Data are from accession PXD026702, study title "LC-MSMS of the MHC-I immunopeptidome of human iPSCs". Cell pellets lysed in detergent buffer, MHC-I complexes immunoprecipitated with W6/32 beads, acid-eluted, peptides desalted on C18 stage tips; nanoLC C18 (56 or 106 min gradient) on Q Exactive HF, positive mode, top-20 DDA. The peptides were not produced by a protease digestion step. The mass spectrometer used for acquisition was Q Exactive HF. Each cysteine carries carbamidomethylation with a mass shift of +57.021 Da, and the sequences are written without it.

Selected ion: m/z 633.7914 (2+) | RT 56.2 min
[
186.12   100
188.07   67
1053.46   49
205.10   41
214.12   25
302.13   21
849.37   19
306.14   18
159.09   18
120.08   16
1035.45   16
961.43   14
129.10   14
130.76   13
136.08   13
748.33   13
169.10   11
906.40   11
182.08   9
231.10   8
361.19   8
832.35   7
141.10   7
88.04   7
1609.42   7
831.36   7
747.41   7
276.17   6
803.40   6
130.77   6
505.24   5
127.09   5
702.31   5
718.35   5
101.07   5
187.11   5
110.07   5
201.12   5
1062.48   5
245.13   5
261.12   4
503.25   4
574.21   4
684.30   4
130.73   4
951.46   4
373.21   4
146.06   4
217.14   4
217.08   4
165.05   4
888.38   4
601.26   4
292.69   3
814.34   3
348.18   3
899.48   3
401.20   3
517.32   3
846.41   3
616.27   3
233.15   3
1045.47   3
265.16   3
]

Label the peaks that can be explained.
88.04 is imm. D, 101.07 is imm. Q, 120.08 is imm. F, 159.09 is imm. W, 186.12 is a2+, 205.10 is y1+, 214.12 is b2+, 217.08 is DT internal, 276.17 is FK internal, 306.14 is y2+, 361.19 is b3+, 505.24 is FKND internal, 718.35 is b6+, 846.41 is b7+, 888.38 is y7-H2O+, 906.40 is y7+, 961.43 is b8+, 1035.45 is y8-H2O+, 1045.47 is b9-NH3+, 1053.46 is y8+, 1062.48 is b9+

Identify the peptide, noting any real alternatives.
NVFKNDQDTW
Posterior probability: 0.99

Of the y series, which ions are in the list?
y1, y2, y7 and y8.

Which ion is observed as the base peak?
What appears at m/z 186.12 is a2+, namely the first 2 residues (NV), charge 1+, minus CO.

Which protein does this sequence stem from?
Heterogeneous nuclear ribonucleoprotein L (HNRNPL, P14866), residues 274 to 283.